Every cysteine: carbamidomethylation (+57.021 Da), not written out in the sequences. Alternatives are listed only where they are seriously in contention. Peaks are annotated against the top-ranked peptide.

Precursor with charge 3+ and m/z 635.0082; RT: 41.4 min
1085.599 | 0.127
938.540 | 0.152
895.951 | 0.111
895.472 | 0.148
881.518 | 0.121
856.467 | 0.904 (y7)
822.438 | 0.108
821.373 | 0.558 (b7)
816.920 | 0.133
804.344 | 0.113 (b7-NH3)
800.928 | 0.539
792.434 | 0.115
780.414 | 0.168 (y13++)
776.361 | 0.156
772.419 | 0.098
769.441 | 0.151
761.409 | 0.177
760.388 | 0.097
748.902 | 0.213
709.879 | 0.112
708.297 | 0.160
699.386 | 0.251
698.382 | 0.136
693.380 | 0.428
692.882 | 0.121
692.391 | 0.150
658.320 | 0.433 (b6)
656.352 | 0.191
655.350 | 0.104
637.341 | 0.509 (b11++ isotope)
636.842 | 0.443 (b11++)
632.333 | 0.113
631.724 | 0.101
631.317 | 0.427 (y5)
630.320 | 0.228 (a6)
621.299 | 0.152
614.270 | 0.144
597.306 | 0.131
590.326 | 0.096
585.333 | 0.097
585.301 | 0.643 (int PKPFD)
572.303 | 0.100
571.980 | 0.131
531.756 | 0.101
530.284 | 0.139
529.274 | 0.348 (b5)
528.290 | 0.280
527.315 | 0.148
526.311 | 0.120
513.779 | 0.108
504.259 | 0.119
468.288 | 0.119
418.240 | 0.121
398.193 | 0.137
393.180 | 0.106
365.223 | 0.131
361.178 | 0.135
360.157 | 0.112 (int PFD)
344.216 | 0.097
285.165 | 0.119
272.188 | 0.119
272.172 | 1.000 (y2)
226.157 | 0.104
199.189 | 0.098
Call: [Delta:H(2)C(2)]-LGFGQEYIIPKPFDPR - 35%; alternatively something else - 65%
Measured neutral mass: 1902.003 Da

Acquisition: The biological source of the sample is Flavobacterium sp. F52. Experimental condition: strain: DSM2064 (UW101); material: whole cells; medium: minimal A medium with xyloglucan. The peptides result from digestion with trypsin. Measurements were performed with Orbitrap Fusion as the instrument.